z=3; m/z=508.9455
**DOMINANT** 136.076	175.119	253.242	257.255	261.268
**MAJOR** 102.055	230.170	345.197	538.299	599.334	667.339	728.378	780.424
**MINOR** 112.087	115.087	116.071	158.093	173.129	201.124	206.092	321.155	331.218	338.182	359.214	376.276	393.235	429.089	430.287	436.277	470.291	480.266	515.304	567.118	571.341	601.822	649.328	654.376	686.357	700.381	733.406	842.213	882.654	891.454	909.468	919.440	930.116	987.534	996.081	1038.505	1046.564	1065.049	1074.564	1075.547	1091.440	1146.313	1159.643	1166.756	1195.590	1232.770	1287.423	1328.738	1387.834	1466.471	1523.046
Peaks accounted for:
175.12	y1 +R
338.18	y2 +Y
538.30	y4 +SL
667.34	y5 +E
780.42	y6 +L
909.47	y7 +E
1038.51	y8 +E
331.22	b1 +(+229.16)-T
987.53	b6
1074.56	b7 +S
158.09	y1-NH3
321.16	y2-NH3
649.33	y5-H2O
891.45	y7-H2O
470.29	b2-NH3
599.33	b3-NH3
728.38	b4-NH3
1046.56	a7
173.13	internal SL-CO
201.12	internal SL
102.06	imm(E)
112.09	imm(R-NH3)
136.08	imm(Y)
230.17	tag ion
Peptide call: (+229.16)-TREELESLYR, secure
Mods: a TMT 6/10/11-plex tag on the N-terminus | Chemical formula: C63[13C]4H110N17[15N]O22 | Monoisotopic mass: 1523.8147 Da | Precursor mass error: +0.0 ppm | Backbone bonds with an ion: 9 of 9 | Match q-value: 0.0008 | Residues the ladder does not order: none

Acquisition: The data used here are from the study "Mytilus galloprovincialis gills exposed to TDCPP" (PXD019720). The sample under study is from Mytilus galloprovincialis. Cleaved with trypsin. Which instrument? LTQ Orbitrap Elite.